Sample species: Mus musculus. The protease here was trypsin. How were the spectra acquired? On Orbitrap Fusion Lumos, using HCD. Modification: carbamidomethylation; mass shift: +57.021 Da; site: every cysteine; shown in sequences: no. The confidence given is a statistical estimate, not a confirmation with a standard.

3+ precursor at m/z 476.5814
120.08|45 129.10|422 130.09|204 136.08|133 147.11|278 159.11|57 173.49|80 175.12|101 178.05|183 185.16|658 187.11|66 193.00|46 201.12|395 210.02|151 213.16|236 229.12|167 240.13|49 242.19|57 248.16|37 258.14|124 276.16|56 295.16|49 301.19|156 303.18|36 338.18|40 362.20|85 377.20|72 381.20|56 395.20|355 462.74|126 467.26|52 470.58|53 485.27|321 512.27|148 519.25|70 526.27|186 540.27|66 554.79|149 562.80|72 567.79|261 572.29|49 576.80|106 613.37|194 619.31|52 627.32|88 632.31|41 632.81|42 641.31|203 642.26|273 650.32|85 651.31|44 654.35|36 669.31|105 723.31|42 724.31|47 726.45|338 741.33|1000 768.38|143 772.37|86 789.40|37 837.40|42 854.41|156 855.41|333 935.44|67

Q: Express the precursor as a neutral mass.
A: The neutral mass is 1426.722 Da, from (m/z − 1.00728) × 3.

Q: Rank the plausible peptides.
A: {"RRFEAEYVTEK": 0.99}

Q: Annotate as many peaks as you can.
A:
ion	m/z
y1	147.11
y2	276.16
y3	377.20
y6	768.38
b4++	295.16
b6	789.40
b6++	395.20
b8++	526.27
b9++	576.80
b10++	641.31
y1-H2O	129.10
y1-NH3	130.09
y2-H2O	258.14
b4-NH3	572.29
b6-NH3	772.37
b7-NH3	935.44
b9-H2O++	567.79
b10-H2O++	632.31
precursor-H2O+++	470.58
imm. F	120.08
imm. Y	136.08
b10-H2O++ iso1	632.81

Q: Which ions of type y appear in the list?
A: y1, y2, y3 and y6.

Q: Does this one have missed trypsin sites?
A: Cleavage was missed after R1 and R2, for a total of 2.

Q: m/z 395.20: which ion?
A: Ion b6++ is the peak at m/z 395.20: the first 6 residues (RRFEAE), charge 2+.